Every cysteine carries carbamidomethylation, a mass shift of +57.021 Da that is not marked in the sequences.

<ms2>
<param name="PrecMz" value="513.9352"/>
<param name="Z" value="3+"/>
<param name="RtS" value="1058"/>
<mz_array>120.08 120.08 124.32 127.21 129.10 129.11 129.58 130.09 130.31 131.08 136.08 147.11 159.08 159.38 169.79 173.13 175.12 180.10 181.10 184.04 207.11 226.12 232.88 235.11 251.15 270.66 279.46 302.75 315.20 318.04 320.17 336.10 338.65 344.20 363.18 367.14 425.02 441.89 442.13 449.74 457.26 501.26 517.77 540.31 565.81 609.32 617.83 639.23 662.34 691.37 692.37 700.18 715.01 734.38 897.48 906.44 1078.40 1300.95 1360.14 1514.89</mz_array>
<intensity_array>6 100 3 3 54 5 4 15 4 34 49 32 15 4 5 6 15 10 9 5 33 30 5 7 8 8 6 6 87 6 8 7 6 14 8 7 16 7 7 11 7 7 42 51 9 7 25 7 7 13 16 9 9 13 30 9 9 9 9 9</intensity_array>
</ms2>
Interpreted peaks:
147.11,y1 +K
315.20,y3 +PA
540.31,y5 +PQ
270.66,y5++
897.48,y8 +NDK
517.77,y9++ +H
617.83,y11++ +SL
691.37,y12++ +F
159.08,b2 +AS
129.10,y1-H2O
130.09,y1-NH3
565.81,y10-NH3++
609.32,y11-NH3++
131.08,a2
207.11,internal-SF-CO
226.12,internal-PQ
235.11,internal-SF
251.15,internal-LH
367.14,internal-HND
120.08,immonium F
Peptide candidates:
1. ASFSLHNDKPQPAK [99%]
PTMs: none
Formula: C68H106N20O21
Monoisotopic mass: 1538.7841 Da
Share of listed intensity explained: 63%
Bonds covered: 7 of 13
Source protein: MAP-homologous protein 1 (MHP1, P43638)
Species: Saccharomyces cerevisiae
Residues the ladder does not order: A1-S2, S4-L5, N7-K9, P10-Q11, P12-A13

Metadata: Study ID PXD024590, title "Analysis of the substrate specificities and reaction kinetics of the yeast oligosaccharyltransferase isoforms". The sample was obtained from Saccharomyces cerevisiae. Sample conditions: strain: BY4742 derivative; material: purified oligosaccharyltransferase complex; genotype: OST3 complex only (ost6 deletion, OST3 overexpression, OST4-1D4 tag); extract: tryptic peptides, EndoH deglycosylated. The protein sample was treated with trypsin for digestion. MS2 spectra: HCD, acquired on Q Exactive.